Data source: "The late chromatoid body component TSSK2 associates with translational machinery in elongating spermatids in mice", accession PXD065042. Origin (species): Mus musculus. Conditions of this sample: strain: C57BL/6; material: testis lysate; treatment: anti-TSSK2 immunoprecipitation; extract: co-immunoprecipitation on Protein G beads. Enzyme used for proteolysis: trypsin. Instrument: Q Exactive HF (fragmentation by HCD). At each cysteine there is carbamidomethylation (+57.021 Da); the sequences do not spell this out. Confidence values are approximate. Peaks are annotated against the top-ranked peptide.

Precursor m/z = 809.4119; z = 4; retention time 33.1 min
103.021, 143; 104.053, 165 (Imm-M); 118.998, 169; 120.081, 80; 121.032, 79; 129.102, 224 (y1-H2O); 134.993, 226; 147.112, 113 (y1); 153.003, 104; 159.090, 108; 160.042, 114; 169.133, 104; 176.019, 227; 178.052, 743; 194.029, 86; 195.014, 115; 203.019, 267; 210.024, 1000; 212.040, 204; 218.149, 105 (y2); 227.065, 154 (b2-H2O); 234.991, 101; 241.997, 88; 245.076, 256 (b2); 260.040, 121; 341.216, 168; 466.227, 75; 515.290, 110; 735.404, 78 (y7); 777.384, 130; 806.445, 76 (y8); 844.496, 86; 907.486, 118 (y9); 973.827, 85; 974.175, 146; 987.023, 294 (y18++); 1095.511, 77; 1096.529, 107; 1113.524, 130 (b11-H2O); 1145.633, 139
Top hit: EDAPVGPHLQSMPSEQIRNQLTAMSSVLAK
Certainty: highly likely, 90%
Modifications: none
Matched intensity: 25%
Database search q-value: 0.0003
Protein: Eukaryotic translation initiation factor 3 subunit A (Eif3a, P23116)
Species: Mus musculus
Neutral mass: 3233.618 Da